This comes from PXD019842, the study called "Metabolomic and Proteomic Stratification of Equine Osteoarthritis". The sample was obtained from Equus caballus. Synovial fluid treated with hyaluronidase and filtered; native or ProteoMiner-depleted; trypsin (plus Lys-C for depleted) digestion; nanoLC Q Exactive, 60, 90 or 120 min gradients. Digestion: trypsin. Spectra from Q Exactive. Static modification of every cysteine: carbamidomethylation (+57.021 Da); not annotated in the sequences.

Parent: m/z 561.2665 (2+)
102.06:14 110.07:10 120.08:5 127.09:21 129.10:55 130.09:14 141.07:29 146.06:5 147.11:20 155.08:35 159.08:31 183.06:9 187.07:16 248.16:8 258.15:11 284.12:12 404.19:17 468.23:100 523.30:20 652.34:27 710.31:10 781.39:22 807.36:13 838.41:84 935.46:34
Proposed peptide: GEPGEEGRYK
P(correct): 0.99
Modified residues: none
Bond coverage: 6 of 9
Order taken from the database: G1-E2, G7-Y9
What each peak is:
- y1 +K, 147.11
- y4 +GRY, 523.30
- y5 +E, 652.34
- y6 +E, 781.39
- y7 +G, 838.41
- y8 +P, 935.46
- y8²⁺, 468.23
- b2 +GE, 187.07
- b3 +P, 284.12
- y1-H2O, 129.10
- y1-NH3, 130.09
- a2, 159.08
- int PG-CO, 127.09
- int PG, 155.08
- immonium E, 102.06